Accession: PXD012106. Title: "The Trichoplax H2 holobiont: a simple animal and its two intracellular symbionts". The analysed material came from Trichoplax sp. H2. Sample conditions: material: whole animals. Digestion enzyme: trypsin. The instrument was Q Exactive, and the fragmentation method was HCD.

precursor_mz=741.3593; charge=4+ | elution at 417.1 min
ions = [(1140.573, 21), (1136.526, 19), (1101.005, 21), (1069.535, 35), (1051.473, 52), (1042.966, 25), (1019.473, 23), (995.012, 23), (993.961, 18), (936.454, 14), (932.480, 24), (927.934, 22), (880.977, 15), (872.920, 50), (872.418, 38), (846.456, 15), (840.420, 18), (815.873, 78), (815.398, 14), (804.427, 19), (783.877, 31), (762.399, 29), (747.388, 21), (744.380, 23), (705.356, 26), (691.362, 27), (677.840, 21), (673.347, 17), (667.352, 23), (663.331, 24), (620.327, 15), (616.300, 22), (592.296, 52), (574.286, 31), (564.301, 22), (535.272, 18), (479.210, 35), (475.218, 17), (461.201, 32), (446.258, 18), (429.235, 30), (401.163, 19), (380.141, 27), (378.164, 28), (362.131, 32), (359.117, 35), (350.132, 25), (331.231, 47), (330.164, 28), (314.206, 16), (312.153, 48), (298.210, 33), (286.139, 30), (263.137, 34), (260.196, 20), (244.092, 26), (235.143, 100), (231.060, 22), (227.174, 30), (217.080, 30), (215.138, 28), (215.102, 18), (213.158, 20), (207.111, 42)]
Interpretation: VYDTIVAVDDQLM[Oxidation]EDVAHQVC[Carbamidomethyl]VDALK
Certainty: very high
Modifications: oxidation on M13 and carbamidomethylation on C21 | Formula: C127H204N32O45S2 | Calculated monoisotopic mass: 2961.4100 Da | Precursor mass error: -0.6 ppm | Explained intensity: 83% | Backbone bonds with an ion: 21 of 25 | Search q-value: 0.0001 | Measured neutral mass: 2961.408 Da | Stretches of unproven order: V1-Y2, M13-E14, C21-V22, L25-K26
Assigned peaks: 235.143: a2; 815.873: y14^2; 1051.473: y18^2; 592.296: b5; 872.920: y15^2 isotope; 312.153: int. DTI-H2O; 331.231: y3; 872.418: y15^2; 359.117: int. DDQ; 479.210: b4; 1069.535: y9; 263.137: b2; 461.201: b4-H2O; 362.131: int. YDT-H2O; 783.877: y14-CH4SO^2; 574.286: b5-H2O; 286.139: int. AVD; 217.080: int. DT; 429.235: y4-NH3; 762.399: b7; 215.138: int. TI; 330.164: int. DTI; 378.164: b3; 380.141: int. YDT; 691.362: b6; 244.092: int. DQ; 705.356: y6; 1042.966: y18-NH3^2; 932.480: y8; 744.380: b7-H2O; 1019.473: y18-CH4SO^2; 927.934: y16-NH3^2; 564.301: a5; 231.060: int. DD; 1140.573: y10; 1101.005: y19^2; 677.840: y12^2; 213.158: int. IV; 260.196: y2; 804.427: y7; 401.163: int. AVDD; 1136.526: y20^2; 840.420: y15-CH4SO^2; 993.961: y17^2; 446.258: y4; 215.102: int. VD; 535.272: y9^2; 673.347: b6-H2O; 314.206: y3-NH3; 620.327: y11^2; 936.454: y16^2